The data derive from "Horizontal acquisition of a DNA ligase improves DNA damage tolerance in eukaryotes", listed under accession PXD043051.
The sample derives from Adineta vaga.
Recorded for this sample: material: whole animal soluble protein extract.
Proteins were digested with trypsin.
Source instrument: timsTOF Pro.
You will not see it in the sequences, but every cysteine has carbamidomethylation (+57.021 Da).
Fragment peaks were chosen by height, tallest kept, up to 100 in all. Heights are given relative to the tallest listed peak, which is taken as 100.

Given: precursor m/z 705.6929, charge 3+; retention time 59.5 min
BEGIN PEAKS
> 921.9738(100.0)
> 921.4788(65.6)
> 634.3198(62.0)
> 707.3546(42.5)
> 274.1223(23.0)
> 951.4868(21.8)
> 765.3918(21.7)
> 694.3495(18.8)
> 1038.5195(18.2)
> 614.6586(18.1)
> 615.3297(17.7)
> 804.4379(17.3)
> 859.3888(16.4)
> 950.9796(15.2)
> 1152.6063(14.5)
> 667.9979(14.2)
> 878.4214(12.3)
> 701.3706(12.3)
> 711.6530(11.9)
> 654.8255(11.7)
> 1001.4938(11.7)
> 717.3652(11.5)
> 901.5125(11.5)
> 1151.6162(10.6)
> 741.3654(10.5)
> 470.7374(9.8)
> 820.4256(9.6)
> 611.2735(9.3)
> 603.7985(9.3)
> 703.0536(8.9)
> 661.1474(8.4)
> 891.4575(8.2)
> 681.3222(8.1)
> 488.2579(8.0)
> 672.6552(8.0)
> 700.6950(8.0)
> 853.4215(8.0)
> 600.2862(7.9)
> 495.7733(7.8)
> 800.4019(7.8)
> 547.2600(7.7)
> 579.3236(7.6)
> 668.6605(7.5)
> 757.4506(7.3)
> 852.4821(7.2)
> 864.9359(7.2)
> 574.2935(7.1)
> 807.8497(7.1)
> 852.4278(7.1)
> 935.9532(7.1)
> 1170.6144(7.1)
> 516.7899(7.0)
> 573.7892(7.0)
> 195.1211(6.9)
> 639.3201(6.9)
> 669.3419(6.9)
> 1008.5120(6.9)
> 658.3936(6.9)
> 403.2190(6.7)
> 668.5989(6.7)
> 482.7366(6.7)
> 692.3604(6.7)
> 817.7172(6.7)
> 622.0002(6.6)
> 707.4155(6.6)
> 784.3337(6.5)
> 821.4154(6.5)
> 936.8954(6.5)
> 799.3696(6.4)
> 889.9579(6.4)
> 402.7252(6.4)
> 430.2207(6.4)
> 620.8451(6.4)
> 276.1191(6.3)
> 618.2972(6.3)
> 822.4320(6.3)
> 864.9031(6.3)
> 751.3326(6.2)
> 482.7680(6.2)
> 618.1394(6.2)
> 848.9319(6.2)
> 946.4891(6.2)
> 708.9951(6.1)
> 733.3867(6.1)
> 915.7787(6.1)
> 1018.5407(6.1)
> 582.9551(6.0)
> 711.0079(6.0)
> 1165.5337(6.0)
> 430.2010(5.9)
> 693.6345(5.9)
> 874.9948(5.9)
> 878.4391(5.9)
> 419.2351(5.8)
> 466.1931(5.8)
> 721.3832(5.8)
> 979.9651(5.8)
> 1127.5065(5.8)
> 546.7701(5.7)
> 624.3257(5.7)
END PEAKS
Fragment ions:
274.1223  b2
482.7366  b8++
573.7892  b10-H2O++
574.2935  b10-H2O++ isotope
579.3236  y5
614.6586  y17+++
667.9979  y18+++
694.3495  y6
701.3706  y13++
765.3918  y7
852.4278  y8
921.4788  y17++
921.9738  y17++ isotope
951.4868  y9
1001.4938  y18++
1038.5195  y10
1151.6162  y11
Best hit: ICPNTQHIISVSADGSIFR
Probability: 99%
Chemical formula: C91H147N27O29S | Calculated mass: 2114.0579 Da | Backbone bonds with an ion: 10 of 18 | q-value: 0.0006